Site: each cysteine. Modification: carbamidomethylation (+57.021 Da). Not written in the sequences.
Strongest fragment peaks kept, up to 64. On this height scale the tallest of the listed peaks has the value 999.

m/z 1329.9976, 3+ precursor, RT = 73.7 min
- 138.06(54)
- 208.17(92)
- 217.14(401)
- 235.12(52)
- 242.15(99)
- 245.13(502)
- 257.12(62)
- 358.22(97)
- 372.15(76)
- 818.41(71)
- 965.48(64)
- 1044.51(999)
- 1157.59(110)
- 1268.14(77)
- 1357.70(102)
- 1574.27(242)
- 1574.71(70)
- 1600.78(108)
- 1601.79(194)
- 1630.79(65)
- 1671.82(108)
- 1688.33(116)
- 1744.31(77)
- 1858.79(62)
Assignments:
* 1044.51 = y8
* 245.13 = b2
* 217.14 = a2
* 1601.79 = y14 13C
* 1157.59 = y9
* 1671.82 = y15
* 1600.78 = y14
* 1357.70 = y11
* 242.15 = int(LQ)
* 358.22 = b3
* 372.15 = int(QQD)
* 818.41 = y6
* 965.48 = b16^2
* 257.12 = int(QQ)
Ranked matches:
#1 MLLQQDLSSYKFPHLQNCLAGGESLLPETLENWR: very likely, 90%
Mass error: +1.3 ppm; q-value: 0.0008; Protein match: Acyl-coenzyme A synthetase ACSM2B, mitochondrial (ACSM2B, Q68CK6); Position in protein: 317-350; Protein's organism: Homo sapiens; Neutral mass: 3986.971 Da; Order not fixed by the main ion series: M1-L2, Q4-Q16, N17-L19, G21-E23, S24-L25, P27-E28, T29-R34

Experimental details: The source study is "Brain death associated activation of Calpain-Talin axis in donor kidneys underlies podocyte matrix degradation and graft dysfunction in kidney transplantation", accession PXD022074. Source species: Homo sapiens. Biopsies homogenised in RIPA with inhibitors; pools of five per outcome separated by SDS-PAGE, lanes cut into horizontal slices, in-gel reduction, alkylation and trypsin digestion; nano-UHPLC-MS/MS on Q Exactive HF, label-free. Experimental condition: run type: fraction series; material: kidney cortex biopsy, pooled; fraction: gel slice 12. The digesting enzyme was trypsin. The data come from Q Exactive HF.